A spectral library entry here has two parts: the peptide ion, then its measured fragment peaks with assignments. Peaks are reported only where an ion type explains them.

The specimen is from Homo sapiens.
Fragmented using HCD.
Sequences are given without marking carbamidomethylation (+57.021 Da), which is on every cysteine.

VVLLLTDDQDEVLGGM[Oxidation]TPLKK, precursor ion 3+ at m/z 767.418
    129.102	9 y1-H2O+
    171.149	73 a2+
    199.144	100 b2+
    199.180	32 internal LL-CO
    213.159	9 internal VL
    227.175	29 internal LL
    312.227	65 b3+
    326.243	14 internal VLL
    397.317	11 a4+
    425.311	20 b4+
    439.326	8 internal VLLL
    485.343	23 y4+
    716.376	9 y13++
    773.888	13 y14++
    783.474	11 y8-CH4SO+
    790.446	9 y7+
    831.402	19 y15++
    847.469	47 y8+
    849.928	10 y16-CH4SO++
    850.428	12 y16-CH4SO++ iso1
    881.928	63 y16++
    896.553	10 y9-CH4SO+
    906.473	17 y17-CH4SO++
    929.464	8 y17-H2O++
    929.961	10 y17-NH3++
    938.469	67 y17++
    960.553	33 y9+
    963.006	9 y18-CH4SO++
    995.013	33 y18++
    1019.553	8 y19-CH4SO++
    1020.055	13 y19-CH4SO++ iso1
    1051.553	34 y19++
    1059.624	10 y10+
    1188.664	10 y11+
    1303.695	9 y12+
Assignment confidence: 99%